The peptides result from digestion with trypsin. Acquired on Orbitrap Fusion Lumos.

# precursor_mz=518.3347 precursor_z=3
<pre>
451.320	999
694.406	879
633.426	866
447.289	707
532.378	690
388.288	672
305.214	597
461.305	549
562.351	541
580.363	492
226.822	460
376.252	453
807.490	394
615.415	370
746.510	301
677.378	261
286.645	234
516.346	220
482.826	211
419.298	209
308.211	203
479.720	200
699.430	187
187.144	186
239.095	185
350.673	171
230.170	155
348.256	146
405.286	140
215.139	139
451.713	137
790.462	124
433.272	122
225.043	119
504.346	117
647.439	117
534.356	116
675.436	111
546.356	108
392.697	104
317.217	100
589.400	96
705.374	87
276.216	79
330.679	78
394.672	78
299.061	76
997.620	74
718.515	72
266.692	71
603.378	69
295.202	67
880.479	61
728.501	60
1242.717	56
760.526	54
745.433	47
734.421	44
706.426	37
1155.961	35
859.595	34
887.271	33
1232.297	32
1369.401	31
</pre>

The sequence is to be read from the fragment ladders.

The precursor is at m/z 518.3347, its charge is 3+, and its neutral mass is 1551.982 Da.

y series, read from the C-terminus, beginning at water plus a proton (19.018):
y1 451.320: +432.302 = K(+304.21)
y2 580.363: +129.043 = E
y3 694.406: +114.043 = N
y4 807.490: +113.084 = L/I
The last y ion falls 745.50 short of MH+, which corresponds to a stretch of undetermined residues

The b ladder begins at 1.007 (a proton) and is read from the N-terminus:
b2 532.378: +531.371 = a gap that may be K(+304.21) + V (this step gives no order)
b3 633.426: +101.048 = T
b4 746.510: +113.084 = L/I
b5 859.595: +113.085 = L/I
Last b ion to whole peptide (MH+, less water): 675.38 = a stretch of undetermined residues

So far the sequence reads <gap 531.371>TLLNEK(tmtpro), with masses in place of the unread parts. I and L are not distinguished.

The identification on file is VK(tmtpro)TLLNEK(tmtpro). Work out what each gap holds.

531.371: VK(tmtpro), 531.371 by calculation
The peptide's calculated mass is 1551.985 Da.

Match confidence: 99%
Fragment ions:
187.14: int TL-CO
215.14: int TL
266.69: b2++
305.21: cleaved tag
308.21: b3-H2O++
317.22: b3++
451.32: y1+
516.35: int K(tmtpro)T-H2O
532.38: b2+
534.36: int K(tmtpro)T
562.35: y2-H2O+
580.36: y2+
615.42: b3-H2O+
633.43: b3+
647.44: int K(tmtpro)TL
677.38: y3-NH3+
694.41: y3+
718.52: a4+
728.50: b4-H2O+
746.51: b4+
760.53: int K(tmtpro)TLL
790.46: y4-NH3+
807.49: y4+
859.60: b5+